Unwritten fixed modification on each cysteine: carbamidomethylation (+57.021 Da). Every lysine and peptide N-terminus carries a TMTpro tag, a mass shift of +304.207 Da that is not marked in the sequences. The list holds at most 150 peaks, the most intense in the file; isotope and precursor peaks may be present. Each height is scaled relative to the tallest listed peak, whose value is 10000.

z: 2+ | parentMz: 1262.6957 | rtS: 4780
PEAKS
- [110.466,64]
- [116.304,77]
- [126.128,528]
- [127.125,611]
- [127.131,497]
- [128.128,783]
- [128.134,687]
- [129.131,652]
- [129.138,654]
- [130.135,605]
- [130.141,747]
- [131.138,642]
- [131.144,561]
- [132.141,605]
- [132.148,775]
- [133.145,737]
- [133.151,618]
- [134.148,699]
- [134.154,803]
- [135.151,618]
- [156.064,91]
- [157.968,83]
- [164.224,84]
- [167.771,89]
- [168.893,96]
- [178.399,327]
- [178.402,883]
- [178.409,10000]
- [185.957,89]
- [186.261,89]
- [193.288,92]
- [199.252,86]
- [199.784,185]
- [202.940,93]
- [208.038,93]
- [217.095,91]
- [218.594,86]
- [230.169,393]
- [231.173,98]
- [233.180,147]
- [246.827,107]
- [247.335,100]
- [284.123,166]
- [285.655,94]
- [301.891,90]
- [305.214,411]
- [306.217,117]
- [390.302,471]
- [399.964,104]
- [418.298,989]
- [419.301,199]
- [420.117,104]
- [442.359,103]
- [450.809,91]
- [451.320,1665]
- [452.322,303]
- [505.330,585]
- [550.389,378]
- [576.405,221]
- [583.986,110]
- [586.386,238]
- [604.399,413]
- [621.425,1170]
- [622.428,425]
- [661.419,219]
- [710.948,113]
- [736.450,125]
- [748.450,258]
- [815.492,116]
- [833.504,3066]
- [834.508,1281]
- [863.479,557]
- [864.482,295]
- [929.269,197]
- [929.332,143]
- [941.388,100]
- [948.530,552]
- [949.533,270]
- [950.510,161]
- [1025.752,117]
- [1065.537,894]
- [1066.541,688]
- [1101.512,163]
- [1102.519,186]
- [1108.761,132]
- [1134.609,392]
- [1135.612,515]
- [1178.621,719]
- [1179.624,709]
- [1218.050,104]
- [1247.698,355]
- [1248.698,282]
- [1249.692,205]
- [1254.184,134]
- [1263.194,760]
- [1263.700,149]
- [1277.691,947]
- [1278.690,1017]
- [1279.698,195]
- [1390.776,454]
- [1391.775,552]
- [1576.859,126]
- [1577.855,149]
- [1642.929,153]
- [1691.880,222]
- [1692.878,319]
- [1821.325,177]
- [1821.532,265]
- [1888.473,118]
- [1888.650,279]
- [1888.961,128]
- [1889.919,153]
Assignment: ISVGSDSDLVIWDPDAVK (near certain)
Monoisotopic mass: 2523.3718 Da; Precursor error: +2.0 ppm; Share of listed intensity explained: 67%; Protein: Dihydropyrimidinase-related protein 3 (DPYSL3, Q14195); Protein's organism: Homo sapiens; Measured neutral mass: 2523.377 Da; Residues the ladder does not order: none
Interpreted peaks:
126.128	tag reporter
127.125	tag reporter
127.131	tag reporter
128.128	tag reporter
128.134	tag reporter
129.131	tag reporter
129.138	tag reporter
130.135	tag reporter
130.141	tag reporter
131.138	tag reporter
131.144	tag reporter
132.141	tag reporter
132.148	tag reporter
133.145	tag reporter
133.151	tag reporter
134.148	tag reporter
134.154	tag reporter
135.151	tag reporter
284.123	int PDA
305.214	cleaved tag
306.217	cleaved tag 13C
390.302	a1
418.298	b1
419.301	b1 13C
451.320	y1
452.322	y1 13C
505.330	b2
550.389	y2
576.405	a3
586.386	b3-H2O
604.399	b3
621.425	y3
622.428	y3 13C
661.419	b4
736.450	y4
748.450	b5
815.492	y5-H2O
833.504	y5
834.508	y5 13C
863.479	b6
864.482	b6 13C
948.530	y6
949.533	y6 13C
950.510	b7
1065.537	b8
1066.541	b8 13C
1134.609	y7
1135.612	y7 13C
1178.621	b9
1179.624	b9 13C
1247.698	y8
1248.698	y8 13C
1249.692	a10
1254.184	precursor-NH3^2
1277.691	b10
1278.690	b10 13C
1279.698	b10 13C2
1390.776	b11
1391.775	b11 13C
1576.859	b12
1577.855	b12 13C
1691.880	b13
1692.878	b13 13C

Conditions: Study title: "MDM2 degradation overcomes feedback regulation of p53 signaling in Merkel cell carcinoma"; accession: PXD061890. The origin of the sample is Homo sapiens. Enzyme: trypsin. The measurements used Orbitrap Fusion Lumos as the mass spectrometer and HCD for fragmentation.